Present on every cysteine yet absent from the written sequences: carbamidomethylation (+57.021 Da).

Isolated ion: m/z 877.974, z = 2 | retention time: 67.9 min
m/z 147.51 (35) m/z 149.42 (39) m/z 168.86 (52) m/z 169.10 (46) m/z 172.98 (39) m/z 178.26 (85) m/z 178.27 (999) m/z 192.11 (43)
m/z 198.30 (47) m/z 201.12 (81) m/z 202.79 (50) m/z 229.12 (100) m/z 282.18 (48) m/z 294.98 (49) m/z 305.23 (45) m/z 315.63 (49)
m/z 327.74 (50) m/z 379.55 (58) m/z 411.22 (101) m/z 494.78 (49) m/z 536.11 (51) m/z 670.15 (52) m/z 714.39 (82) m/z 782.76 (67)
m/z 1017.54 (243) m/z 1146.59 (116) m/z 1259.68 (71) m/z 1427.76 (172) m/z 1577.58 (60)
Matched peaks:
* 201.12 = a2
* 229.12 = b2
* 282.18 = internal-PAL
* 411.22 = internal-PALE
* 714.39 = y13++
* 1017.54 = y9
* 1146.59 = y10
* 1259.68 = y11
* 1427.76 = y13
Sequence: EVVPALEPTETLLSEK
Est. probability: 0.90
Runners-up: n/a
PTMs: none
Monoisotopic mass: 1753.9349 Da
Bond coverage: 5 of 15
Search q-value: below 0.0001
Neutral mass: 1753.933 Da
Residues the ladder does not order: E1-V2, P4-A5, P8-K16

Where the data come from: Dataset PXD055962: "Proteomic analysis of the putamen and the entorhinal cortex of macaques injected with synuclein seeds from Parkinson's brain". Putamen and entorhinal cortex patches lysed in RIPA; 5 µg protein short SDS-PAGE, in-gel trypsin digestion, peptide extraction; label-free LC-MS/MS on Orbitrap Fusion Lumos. Conditions of this sample: organism: Papio (baboon). Digestion was done with trypsin. Note that the data were acquired on Orbitrap Fusion Lumos with HCD fragmentation.